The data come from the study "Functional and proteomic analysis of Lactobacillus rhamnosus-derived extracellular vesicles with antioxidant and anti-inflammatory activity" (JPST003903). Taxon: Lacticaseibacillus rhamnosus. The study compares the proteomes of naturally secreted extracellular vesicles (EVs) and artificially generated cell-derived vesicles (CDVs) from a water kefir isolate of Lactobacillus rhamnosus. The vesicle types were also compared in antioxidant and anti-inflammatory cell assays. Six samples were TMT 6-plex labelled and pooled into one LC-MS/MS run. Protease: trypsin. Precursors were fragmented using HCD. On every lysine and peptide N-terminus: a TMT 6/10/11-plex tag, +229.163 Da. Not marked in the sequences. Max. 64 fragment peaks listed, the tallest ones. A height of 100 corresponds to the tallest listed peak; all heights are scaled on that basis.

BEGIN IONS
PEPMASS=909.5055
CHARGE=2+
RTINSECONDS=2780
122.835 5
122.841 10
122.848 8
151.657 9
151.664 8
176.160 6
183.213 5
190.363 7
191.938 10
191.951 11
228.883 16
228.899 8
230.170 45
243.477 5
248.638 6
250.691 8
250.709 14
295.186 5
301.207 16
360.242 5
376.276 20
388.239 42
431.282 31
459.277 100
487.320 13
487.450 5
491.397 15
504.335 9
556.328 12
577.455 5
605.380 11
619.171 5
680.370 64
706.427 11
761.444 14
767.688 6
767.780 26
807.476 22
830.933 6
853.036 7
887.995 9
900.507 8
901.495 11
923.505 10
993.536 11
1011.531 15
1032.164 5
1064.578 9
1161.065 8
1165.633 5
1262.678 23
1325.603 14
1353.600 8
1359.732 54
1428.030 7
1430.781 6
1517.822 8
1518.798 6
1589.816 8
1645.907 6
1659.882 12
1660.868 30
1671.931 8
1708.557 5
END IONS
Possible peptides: {"ASAPPTAADTTTQK": "99%"}
Mods: only the fixed ones; Chemical formula: C72[13C]8H134N18[15N]2O27; Precursor mass error: +1.5 ppm; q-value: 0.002; Termini: one end was not made by the enzyme
Assignments: 459.277 b3, 680.370 y11 2+, 1359.732 y11, 230.170 intact tag, 388.239 b2, 431.282 a3, 1262.678 y10, 807.476 y5, 376.276 y1, 301.207 b1, 1011.531 b9, 556.328 b4, 993.536 y7, 706.427 y4, 605.380 y3, 1064.578 y8, 504.335 y2, 900.507 precursor-H2O 2+, 1430.781 y12, 1165.633 y9, 360.242 a2